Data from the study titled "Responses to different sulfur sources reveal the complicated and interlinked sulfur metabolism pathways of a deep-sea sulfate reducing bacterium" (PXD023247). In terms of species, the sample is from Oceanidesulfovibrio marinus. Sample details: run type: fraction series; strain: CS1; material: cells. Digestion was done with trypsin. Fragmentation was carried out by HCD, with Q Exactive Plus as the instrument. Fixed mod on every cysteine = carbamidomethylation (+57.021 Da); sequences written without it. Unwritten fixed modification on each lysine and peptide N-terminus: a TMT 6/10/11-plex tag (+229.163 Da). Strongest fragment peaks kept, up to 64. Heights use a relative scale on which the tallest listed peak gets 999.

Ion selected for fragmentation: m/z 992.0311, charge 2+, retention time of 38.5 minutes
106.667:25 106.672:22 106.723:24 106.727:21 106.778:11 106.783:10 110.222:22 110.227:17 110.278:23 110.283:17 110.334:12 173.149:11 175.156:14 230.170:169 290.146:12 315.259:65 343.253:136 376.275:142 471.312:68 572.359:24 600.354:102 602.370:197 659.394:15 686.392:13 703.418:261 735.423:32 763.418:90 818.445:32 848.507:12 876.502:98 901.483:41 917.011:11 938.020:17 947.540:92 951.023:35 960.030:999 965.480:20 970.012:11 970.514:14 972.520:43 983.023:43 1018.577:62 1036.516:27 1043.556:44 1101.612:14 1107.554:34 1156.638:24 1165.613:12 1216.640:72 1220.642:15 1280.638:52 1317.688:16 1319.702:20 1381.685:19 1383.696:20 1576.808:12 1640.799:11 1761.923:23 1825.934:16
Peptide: IQEYLAAM[Oxidation]DTPEK
Confidence: firm
Chemical formula: C82[13C]8H145N17[15N]2O28S
Share of listed intensity explained: 89%
Bond coverage: 11 of 12
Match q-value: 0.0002
Residues the ladder does not order: P11-E12
Peak labels: cleaved tag (230.170), a1+ (315.259), b1+ (343.253), y1+ (376.275), b2+ (471.312), a3+ (572.359), b3+ (600.354), y3+ (602.370), y4-NH3+ (686.392), y4+ (703.418), a4+ (735.423), b4+ (763.418), y5+ (818.445), a5+ (848.507), b5+ (876.502), y6-CH4SO+ (901.483), b6+ (947.540), prec-CH4SO++ (960.030), y6+ (965.480), y7-CH4SO+ (972.520), prec-H2O++ (983.023), b7+ (1018.577), y7+ (1036.516), y8-CH4SO+ (1043.556), b8-CH4SO+ (1101.612), y8+ (1107.554), y9-CH4SO+ (1156.638), b8+ (1165.613), b9-CH4SO+ (1216.640), y9+ (1220.642), b9+ (1280.638), b10-CH4SO+ (1317.688), y10-CH4SO+ (1319.702), b10+ (1381.685), y10+ (1383.696), y12-CH4SO+ (1576.808), y12+ (1640.799)